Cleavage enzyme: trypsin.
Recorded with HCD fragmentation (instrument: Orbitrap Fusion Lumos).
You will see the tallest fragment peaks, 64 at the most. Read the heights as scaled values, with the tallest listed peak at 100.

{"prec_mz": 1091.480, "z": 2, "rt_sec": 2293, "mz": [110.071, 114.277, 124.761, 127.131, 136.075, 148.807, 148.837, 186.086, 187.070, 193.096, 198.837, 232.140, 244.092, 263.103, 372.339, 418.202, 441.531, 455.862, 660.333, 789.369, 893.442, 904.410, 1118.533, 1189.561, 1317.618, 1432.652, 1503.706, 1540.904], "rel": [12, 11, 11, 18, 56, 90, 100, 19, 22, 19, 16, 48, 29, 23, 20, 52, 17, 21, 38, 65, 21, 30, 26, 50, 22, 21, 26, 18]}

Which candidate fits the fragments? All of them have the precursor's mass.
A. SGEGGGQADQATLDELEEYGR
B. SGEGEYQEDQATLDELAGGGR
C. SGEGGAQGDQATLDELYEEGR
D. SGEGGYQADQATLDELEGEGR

D
Matched b and y ions by option: 1 for A, 1 for B, 1 for C and 10 for D.

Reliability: firm, 99%
Assigned peaks: 232.140 is y2, 418.202 is y4, 660.333 is y6, 789.369 is y7, 904.410 is y8, 1118.533 is y10, 1189.561 is y11, 1317.618 is y12, 1432.652 is y13, 1503.706 is y14, 187.070 is GE internal, 244.092 is DQ internal, 136.075 is Imm-Y